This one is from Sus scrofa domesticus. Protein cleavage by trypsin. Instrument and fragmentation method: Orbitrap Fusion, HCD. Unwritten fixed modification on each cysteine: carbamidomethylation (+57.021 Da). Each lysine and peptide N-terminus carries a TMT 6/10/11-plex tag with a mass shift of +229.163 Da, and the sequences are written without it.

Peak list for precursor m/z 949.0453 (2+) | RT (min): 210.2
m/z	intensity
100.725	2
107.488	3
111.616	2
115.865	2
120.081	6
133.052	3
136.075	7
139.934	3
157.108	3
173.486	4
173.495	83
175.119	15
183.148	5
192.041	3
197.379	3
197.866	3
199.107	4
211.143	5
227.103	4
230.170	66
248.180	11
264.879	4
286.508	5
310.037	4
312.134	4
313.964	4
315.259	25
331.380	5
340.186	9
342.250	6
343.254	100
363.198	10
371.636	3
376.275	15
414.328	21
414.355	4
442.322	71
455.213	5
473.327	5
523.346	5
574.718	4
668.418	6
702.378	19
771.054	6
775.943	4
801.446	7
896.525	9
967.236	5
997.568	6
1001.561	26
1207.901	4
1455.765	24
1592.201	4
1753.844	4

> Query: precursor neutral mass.
That works out to 1896.076 Da: (m/z − 1.00728) × 2.

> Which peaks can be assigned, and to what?
y1-H2O at 157.108 | y1 at 175.119 | int(PL-CO) at 183.148 | int(PE-CO) at 199.107 | int(PL) at 211.143 | int(PE) at 227.103 | cleaved tag at 230.170 | a1 at 315.259 | int(PEL) at 340.186 | b1 at 343.254 | y3 at 363.198 | a2 at 414.328 | b2 at 442.322 | int(PELD) at 455.213 | b4 at 668.418 | y6 at 702.378 | y7 at 801.446 | b6 at 896.525 | b7 at 997.568 | y9 at 1001.561 | y13 at 1455.765

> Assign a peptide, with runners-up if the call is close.
LVPELDTVVPLESTR
Estimated confidence: 0.99

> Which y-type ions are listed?
y1, y3, y6, y7, y9 and y13.